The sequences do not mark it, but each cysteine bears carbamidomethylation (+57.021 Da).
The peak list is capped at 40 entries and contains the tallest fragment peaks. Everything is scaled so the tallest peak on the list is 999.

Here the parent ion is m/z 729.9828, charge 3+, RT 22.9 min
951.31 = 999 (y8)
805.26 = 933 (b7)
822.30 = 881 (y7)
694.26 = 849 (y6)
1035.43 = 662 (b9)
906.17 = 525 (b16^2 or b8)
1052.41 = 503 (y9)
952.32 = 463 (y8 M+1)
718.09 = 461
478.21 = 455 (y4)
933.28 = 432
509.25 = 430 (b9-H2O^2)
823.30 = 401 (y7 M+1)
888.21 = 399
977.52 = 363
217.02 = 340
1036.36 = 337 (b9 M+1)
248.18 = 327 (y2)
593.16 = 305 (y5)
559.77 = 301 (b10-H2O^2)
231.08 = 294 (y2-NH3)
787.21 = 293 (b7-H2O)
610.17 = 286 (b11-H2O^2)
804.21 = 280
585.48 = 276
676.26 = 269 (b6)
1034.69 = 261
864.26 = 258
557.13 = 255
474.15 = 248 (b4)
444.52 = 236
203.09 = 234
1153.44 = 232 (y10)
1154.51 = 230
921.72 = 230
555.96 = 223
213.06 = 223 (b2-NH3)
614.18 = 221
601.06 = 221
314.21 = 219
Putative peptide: KTDEN[+0.9840]SETETTEQTDTETK
ID confidence: 75%
Alternatives: KTDENSETETTEQTDTETK selected as M+1 (prob. 10%); something unlisted (prob. 15%)
The 1 Da shift has two readings: isotope or deamidation.
Species: Filifactor alocis; Measured neutral mass: 2186.927 Da

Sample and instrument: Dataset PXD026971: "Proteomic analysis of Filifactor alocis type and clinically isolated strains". The sample originates from Filifactor alocis. Recorded for this sample: material: cells; medium: fastidious anaerobe agar; time: 3 days; extract: tryptic digest (PreOmics iST). Digestion enzyme: trypsin. Run on Orbitrap Fusion, fragmented with HCD. Fragments were measured at unit resolution, so match them within 0.5 m/z.